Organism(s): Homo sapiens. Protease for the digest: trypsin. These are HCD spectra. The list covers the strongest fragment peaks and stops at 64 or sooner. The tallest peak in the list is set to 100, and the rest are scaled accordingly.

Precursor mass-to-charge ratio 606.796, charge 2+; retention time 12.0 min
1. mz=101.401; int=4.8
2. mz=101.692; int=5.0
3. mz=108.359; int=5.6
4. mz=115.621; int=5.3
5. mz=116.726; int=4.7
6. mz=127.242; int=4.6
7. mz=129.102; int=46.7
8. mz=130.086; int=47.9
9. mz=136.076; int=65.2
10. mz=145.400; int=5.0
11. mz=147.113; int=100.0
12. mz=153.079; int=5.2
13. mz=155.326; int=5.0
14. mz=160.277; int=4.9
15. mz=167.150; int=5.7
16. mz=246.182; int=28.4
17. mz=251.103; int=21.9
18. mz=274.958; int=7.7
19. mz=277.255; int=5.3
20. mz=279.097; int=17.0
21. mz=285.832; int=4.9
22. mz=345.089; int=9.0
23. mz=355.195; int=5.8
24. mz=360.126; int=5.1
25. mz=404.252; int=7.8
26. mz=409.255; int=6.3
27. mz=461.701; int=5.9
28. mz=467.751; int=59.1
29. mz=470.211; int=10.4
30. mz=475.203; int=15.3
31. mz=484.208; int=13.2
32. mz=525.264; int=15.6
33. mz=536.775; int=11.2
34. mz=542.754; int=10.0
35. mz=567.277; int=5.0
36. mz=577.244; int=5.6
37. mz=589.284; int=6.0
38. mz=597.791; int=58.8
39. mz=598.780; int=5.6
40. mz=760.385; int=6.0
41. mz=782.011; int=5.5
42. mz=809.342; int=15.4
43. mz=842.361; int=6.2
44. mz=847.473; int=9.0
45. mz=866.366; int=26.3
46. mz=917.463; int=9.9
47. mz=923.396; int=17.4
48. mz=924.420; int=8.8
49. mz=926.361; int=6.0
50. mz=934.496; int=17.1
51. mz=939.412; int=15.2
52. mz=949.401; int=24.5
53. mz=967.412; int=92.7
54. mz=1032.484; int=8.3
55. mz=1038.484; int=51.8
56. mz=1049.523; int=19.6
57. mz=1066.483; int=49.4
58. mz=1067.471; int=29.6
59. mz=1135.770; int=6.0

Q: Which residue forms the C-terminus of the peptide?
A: K, lysine.

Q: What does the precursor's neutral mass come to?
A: 1211.577 Da [(m/z − 1.00728) × 2].

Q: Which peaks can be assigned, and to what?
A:
129.10 → y(1)-H2O
130.09 → y(1)-NH3
136.08 → imm Y
147.11 → y(1)
246.18 → y(2)
251.10 → a(2)
279.10 → b(2)
404.25 → y(4)
467.75 → y(9)^2
475.20 → b(9)-H2O^2
484.21 → b(9)^2
525.26 → y(10)^2
597.79 → precursor-H2O^2
809.34 → b(7)
847.47 → y(8)
866.37 → b(8)
917.46 → y(9)-NH3
934.50 → y(9)
939.41 → a(9)
949.40 → b(9)-H2O
967.41 → b(9)
1032.48 → y(10)-NH3
1038.48 → a(10)
1049.52 → y(10)
1066.48 → b(10)

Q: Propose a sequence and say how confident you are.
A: YDSSREAGTVK
Match confidence: 0.99
Close rivals: none close

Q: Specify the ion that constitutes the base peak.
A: Peak at m/z 147.113, assigned y(1): the last residue (K), charge 1+.

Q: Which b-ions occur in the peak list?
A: b2, b7, b8, b9 and b10.

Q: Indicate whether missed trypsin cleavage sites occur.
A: missed=1; after R5.

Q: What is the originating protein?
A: THO complex subunit 3 (THOC3, Q96J01), residues 333 to 343.